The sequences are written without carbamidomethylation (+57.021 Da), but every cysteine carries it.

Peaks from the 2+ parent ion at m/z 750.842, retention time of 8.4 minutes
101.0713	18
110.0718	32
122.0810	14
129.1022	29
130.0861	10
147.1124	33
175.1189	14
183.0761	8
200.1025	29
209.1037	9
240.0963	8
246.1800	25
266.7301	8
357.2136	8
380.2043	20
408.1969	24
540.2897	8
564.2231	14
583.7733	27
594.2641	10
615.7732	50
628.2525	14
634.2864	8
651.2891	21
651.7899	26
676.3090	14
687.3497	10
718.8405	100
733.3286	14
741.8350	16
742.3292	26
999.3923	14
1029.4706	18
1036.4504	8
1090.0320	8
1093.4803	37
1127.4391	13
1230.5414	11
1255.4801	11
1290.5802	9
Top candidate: AQAHGEM(+15.99)EEQQVK [99%]
PTMs: oxidation on M7
Molecular formula: C60H97N19O24S
Theoretical neutral mass: 1499.6675 Da
Bond coverage: 9 of 12
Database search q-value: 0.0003
Precursor neutral mass: 1499.669 Da
Order taken from the database: A1-Q2, M7-E9
Fragment assignments: 101.0713 is immonium Q, 110.0718 is immonium H, 129.1022 is y1-H2O, 130.0861 is y1-NH3, 147.1124 is y1, 183.0761 is b2-NH3, 200.1025 is b2, 209.1037 is AH internal, 246.1800 is y2, 357.2136 is y3-NH3, 380.2043 is a4, 408.1969 is b4, 564.2231 is b10^2+, 583.7733 is y10-CH4SO^2+, 594.2641 is b6, 615.7732 is y10^2+, 628.2525 is b11^2+, 651.2891 is y11^2+, 651.7899 is y11^2+ iso1, 718.8405 is parent-CH4SO^2+, 741.8350 is parent-H2O^2+, 742.3292 is parent-NH3^2+, 999.3923 is b9, 1036.4504 is y8, 1093.4803 is y9, 1127.4391 is b10, 1230.5414 is y10, 1255.4801 is b11

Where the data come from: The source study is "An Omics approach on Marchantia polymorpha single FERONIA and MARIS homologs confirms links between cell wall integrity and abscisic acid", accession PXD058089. Source organism: Marchantia polymorpha. Recorded for this sample: run type: fraction series; material: thallus with rhizoids; pooled conditions: Tak-1, Tak-2, Mpfer-1, Mpmri-1; extract: strong cation exchange fractionation; fraction: SCX fraction 6. The digesting enzyme was trypsin. Instrument: Q Exactive Plus; fragmentation: HCD.